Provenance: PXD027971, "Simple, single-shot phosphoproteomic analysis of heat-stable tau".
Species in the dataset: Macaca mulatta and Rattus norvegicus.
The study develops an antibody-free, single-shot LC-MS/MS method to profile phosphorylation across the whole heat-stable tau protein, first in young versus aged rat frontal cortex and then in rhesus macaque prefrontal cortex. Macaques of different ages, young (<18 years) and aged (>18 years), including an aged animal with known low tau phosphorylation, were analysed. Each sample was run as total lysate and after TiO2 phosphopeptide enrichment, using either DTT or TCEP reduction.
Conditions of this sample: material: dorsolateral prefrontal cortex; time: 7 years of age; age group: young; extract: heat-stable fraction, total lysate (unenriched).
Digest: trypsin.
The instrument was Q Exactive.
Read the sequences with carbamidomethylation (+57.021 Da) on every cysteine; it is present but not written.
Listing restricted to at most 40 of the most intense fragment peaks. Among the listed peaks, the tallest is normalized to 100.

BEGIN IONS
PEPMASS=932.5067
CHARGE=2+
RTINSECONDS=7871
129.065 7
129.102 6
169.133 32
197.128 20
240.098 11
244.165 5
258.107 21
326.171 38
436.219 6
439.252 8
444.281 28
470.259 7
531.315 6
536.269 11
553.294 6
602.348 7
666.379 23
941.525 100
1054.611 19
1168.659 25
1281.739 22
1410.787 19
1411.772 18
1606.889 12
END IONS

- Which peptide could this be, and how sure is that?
  EQPVELNLPLEASPISK
Assignment confidence: 0.99

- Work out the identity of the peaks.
  129.102 y1-H2O | 169.133 int(PV-CO) | 197.128 int(PV) | 240.098 b2-H2O | 258.107 b2 | 326.171 int(PVE) | 436.219 b4-H2O | 439.252 int(PVEL) | 444.281 y4 | 470.259 int(ELNL) | 531.315 y5 | 553.294 int(PVELN) | 602.348 y6 | 666.379 int(PVELNL) | 941.525 y9 | 1054.611 y10 | 1168.659 y11 | 1281.739 y12 | 1410.787 y13 | 1606.889 y15

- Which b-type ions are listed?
  b2.